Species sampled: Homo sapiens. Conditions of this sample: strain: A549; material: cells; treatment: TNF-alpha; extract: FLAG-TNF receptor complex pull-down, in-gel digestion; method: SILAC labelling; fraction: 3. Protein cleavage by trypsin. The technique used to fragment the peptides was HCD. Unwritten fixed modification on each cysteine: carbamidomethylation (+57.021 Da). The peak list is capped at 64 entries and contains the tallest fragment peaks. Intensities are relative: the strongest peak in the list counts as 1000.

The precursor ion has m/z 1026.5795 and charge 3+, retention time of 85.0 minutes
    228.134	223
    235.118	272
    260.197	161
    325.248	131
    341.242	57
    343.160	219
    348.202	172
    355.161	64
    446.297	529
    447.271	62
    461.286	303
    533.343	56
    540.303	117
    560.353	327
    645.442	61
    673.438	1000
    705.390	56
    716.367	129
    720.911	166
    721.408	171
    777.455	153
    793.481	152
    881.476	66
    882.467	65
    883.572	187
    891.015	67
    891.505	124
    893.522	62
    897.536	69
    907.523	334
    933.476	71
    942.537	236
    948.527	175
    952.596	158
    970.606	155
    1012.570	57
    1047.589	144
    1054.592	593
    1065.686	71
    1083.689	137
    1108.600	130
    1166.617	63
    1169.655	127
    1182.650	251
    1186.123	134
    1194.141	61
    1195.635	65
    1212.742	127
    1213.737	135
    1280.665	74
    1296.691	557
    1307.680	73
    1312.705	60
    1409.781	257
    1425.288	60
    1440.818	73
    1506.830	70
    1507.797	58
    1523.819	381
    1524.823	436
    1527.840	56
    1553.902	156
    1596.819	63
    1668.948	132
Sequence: VLPHLIPLSIENNLNLNQFNSFISVIK isolated at M+1
Chance of being right: 0.90
Modified residues: none
Molecular formula: C143H230N36O39
Backbone bonds with an ion: 17 of 26
Protein match: SCY1-like protein 2 (SCYL2, Q6P3W7)
Observed mass: 3076.717 Da (M+1 peak)
Marked peaks: 673.438 b6, 1054.592 y9, 1296.691 y11, 446.297 y4, 1524.823 y13 isotope, 1523.819 y13, 907.523 y8, 560.353 b5, 461.286 int. LPHL, 235.118 int. PH, 1409.781 y12, 1182.650 y10, 228.134 int. NL, 883.572 b8, 348.202 int. LPH, 721.408 b13++ isotope, 720.911 b13++, 260.197 y2, 952.596 b9-H2O, 1553.902 b14, 970.606 b9, 777.455 b14++, 793.481 y7, 1083.689 b10, 1213.737 b11 isotope, 1212.742 b11, 540.303 int. PLSIE, 1440.818 b13, 1065.686 b10-H2O, 891.015 b16++, 447.271 b4, 1194.141 y21-NH3++, 645.442 a6, 705.390 y12++, 533.343 b10-H2O++